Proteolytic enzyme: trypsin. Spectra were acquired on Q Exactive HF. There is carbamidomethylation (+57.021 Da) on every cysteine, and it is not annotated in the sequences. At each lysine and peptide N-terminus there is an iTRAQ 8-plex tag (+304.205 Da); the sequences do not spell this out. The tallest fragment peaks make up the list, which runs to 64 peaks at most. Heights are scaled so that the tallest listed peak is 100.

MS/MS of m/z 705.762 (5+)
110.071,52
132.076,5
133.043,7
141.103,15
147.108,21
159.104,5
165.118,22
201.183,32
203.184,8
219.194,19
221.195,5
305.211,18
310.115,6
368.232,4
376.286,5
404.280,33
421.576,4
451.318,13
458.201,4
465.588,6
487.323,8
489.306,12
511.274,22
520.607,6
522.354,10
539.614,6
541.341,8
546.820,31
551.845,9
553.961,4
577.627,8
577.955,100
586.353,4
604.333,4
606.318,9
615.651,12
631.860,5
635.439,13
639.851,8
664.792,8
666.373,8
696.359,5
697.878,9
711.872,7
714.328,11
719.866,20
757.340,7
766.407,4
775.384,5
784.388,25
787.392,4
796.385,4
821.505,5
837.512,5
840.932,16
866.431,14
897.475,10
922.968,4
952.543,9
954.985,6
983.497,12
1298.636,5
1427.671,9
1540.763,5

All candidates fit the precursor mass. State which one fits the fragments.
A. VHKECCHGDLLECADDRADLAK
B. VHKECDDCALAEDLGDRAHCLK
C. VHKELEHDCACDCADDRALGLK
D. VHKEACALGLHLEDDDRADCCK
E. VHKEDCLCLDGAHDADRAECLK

Answer: A
Matched b and y ions by option: 29 for A, 8 for B, 8 for C, 7 for D and 6 for E.

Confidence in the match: very strong, 99%
Assigned peaks: y1 = 451.32, y2 = 522.35, y3 = 635.44, y5 = 821.51, y6(2+) = 489.31, y7(2+) = 546.82, y8(2+) = 604.33, y9(2+) = 639.85, y10(2+) = 719.87, y11(2+) = 784.39, y12(2+) = 840.93, y13(2+) = 897.48, y14(2+) = 954.99, y15(2+) = 983.50, b1 = 404.28, b2 = 541.34, b3(2+) = 487.32, b4(2+) = 551.85, b4(3+) = 368.23, b5(2+) = 631.86, b5(3+) = 421.58, b6(2+) = 711.87, b7(3+) = 520.61, b8(3+) = 539.61, b9(2+) = 866.43, b9(3+) = 577.96, b10(2+) = 922.97, b10(3+) = 615.65, b12(3+) = 696.36, y11-H2O(2+) = 775.38, a1 = 376.29, int. HGD = 310.12, int. ADDR = 458.20, H immonium = 110.07, C(cam) immonium = 133.04, intact tag = 305.21